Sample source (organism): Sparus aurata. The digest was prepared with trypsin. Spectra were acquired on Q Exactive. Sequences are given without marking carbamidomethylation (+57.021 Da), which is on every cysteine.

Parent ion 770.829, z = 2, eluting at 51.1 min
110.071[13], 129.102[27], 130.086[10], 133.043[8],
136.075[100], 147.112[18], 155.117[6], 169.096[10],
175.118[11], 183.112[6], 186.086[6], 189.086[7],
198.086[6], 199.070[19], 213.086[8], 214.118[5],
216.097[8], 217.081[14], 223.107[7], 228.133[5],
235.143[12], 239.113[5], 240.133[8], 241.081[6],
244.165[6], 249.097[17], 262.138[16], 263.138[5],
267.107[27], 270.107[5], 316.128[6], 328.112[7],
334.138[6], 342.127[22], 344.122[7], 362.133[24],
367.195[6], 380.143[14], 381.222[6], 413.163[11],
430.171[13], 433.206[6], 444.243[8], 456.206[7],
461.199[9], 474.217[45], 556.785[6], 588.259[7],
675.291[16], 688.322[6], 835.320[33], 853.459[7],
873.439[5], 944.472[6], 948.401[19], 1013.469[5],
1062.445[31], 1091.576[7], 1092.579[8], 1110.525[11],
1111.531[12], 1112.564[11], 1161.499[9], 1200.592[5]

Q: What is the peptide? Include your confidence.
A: {"ESYVNLCSNPDDK": "90%"}

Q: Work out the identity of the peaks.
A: 129.102 y1-H2O, 130.086 y1-NH3, 133.043 Imm-C(cam), 136.075 Imm-Y, 147.112 y1, 189.086 a2, 199.070 b2-H2O, 213.086 int PD, 214.118 int VN, 217.081 b2, 228.133 int NL, 235.143 int YV-CO, 262.138 y2, 263.138 int YV, 328.112 int PDD, 362.133 b3-H2O, 380.143 b3, 456.206 y4-H2O, 461.199 b4-H2O, 474.217 y4, 588.259 y5, 675.291 y6, 688.322 b6-H2O, 835.320 y7, 948.401 y8, 1062.445 y9

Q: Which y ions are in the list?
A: y1, y2, y4, y5, y6, y7, y8 and y9.

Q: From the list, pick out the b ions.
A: b2 and b3.